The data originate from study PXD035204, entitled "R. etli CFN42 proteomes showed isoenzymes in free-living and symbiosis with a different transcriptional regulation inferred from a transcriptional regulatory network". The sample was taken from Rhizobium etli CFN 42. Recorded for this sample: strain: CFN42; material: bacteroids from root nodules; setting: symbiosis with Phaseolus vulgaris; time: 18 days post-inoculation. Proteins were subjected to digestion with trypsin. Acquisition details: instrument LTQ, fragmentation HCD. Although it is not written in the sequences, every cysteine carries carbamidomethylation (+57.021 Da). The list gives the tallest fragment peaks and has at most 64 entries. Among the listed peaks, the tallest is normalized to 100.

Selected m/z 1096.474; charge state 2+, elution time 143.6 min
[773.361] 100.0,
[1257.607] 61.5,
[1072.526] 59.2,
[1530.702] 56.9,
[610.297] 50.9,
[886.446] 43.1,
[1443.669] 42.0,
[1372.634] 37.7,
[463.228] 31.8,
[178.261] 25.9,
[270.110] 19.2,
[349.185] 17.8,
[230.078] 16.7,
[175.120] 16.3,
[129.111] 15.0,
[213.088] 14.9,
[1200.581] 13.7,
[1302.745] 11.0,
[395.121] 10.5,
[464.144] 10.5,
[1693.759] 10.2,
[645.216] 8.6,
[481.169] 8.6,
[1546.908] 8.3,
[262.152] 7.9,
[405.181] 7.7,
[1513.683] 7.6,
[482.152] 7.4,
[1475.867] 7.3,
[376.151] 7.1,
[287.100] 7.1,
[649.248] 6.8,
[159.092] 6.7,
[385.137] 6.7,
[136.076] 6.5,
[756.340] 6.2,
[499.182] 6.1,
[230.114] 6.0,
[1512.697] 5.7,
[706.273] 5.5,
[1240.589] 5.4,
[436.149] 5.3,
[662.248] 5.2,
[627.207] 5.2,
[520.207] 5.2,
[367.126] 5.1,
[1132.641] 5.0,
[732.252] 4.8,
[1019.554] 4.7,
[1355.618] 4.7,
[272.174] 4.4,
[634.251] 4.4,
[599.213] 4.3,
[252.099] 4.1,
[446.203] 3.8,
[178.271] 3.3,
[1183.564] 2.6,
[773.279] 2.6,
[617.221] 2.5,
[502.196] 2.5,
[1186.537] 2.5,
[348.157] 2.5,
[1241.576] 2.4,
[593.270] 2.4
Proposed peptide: NDGPDYSADGQWIYFNSSR (firm, 99%)
Matched intensity: 82%
Explained peaks:
- 136.076: immonium Y
- 159.092: immonium W
- 175.120: y1
- 213.088: int PD
- 230.078: b2
- 262.152: y2
- 270.110: int DGP
- 287.100: b3
- 349.185: y3
- 367.126: b4-17
- 376.151: int PDY
- 385.137: int DGPD
- 446.203: y4-17
- 463.228: y4
- 481.169: b5-18
- 482.152: b5-17
- 499.182: b5
- 593.270: y5-17
- 610.297: y5
- 634.251: a6
- 645.216: b6-17
- 649.248: int PDYSAD
- 662.248: b6
- 732.252: b7-17
- 756.340: y6-17
- 773.361: y6
- 886.446: y7
- 1072.526: y8
- 1183.564: y9-17
- 1200.581: y9
- 1240.589: y10-17
- 1257.607: y10
- 1355.618: y11-17
- 1372.634: y11
- 1443.669: y12
- 1512.697: y13-18
- 1513.683: y13-17
- 1530.702: y13
- 1693.759: y14